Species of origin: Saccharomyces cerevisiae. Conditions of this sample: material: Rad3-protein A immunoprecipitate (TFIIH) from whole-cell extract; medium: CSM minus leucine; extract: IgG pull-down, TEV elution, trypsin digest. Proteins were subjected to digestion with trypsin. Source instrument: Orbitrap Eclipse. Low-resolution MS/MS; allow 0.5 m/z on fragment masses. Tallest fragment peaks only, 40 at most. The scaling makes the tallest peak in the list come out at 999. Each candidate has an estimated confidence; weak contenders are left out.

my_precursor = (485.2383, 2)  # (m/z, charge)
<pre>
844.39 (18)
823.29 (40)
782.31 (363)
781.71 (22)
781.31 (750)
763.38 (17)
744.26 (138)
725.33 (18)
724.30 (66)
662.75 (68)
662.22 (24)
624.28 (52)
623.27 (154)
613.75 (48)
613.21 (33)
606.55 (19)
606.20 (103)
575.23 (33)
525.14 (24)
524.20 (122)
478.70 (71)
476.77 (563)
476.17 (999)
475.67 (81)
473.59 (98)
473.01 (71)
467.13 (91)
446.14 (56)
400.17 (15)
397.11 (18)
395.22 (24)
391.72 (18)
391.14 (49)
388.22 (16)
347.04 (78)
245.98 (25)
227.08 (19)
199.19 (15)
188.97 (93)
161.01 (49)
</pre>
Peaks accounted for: 395.22: y3 | 524.20: y4 | 623.27: y5 | 724.30: y6 | 781.31: y7 | 391.14: y7^2+ | 188.97: b2 | 245.98: b3 | 347.04: b4 | 446.14: b5 | 575.23: b6 | 823.29: b8 | 606.20: y5-17 | 763.38: y7-18 | 161.01: a2 | 476.17: p-18^2+ | 525.14: y4 13C | 624.28: y5 13C | 725.33: y6 13C
Candidates, best first:
* GMGTVEFTK	99%
Chemical formula: C42H68N10O14S
Theoretical neutral mass: 968.4637 Da
Precursor mass error: -1.7 ppm
Explained intensity: 60%
Cleavages seen: 6 of 8
Protein: Serine/arginine (SR)-type shuttling mRNA binding protein GBP2 (GBP2, P25555)
Protein positions: 162-170
Taxon: Saccharomyces cerevisiae
Precursor neutral mass: 968.462 Da